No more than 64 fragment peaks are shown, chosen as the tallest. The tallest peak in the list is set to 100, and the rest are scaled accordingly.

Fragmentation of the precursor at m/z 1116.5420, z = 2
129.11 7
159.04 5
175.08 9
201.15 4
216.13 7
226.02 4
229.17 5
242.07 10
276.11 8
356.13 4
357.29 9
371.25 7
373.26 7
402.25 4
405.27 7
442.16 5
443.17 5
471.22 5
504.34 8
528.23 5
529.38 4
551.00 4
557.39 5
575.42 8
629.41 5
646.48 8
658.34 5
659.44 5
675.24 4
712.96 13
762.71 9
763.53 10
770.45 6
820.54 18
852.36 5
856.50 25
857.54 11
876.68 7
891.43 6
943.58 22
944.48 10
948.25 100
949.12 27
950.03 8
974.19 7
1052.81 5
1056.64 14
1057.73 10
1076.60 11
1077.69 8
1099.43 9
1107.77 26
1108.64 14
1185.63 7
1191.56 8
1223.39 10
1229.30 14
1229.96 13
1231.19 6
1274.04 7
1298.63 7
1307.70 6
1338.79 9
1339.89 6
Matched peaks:
* 1107.77 = p-H2O++
* 856.50 = y8+
* 943.58 = y9+
* 1056.64 = y10+
* 857.54 = y8+ isotope
* 1057.73 = y10+ isotope
* 242.07 = b2+
* 944.48 = y9+ isotope
* 175.08 = y1+
* 575.42 = y5+
* 504.34 = y4+
* 646.48 = y6+
* 276.11 = y2+
* 1185.63 = y11+
* 405.27 = y3+
* 373.26 = b3+
* 770.45 = y14-H2O++
* 443.17 = b4-NH3+
* 629.41 = y6-NH3+
* 557.39 = y5-H2O+
* 658.34 = b6-NH3+
* 442.16 = b4-H2O+
* 356.13 = b3-NH3+
* 675.24 = b6+
Shortlist: {"QLMSQSQDEELSPLAAVETR": "high"}
Modified residues: none
Chemical formula: C92H154N26O36S
Error: -2.0 ppm
Matched intensity: 36%
Observed mass: 2231.069 Da
Residues whose order the peaks leave open: Q1-L2, S4-S6, Q7-E9, P13-L14

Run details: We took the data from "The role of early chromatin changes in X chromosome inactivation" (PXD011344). In terms of species, the sample is from Mus musculus. Sample details: strain: TX1072 female embryonic stem cell line or derived clone; material: embryonic stem cell nuclear extract; extract: anti-FLAG immunoprecipitation, on-bead digest. Proteins were cut into peptides with trypsin. Note that the data were acquired on Orbitrap Fusion with HCD fragmentation. Expect fragment mass errors of up to 0.5 m/z.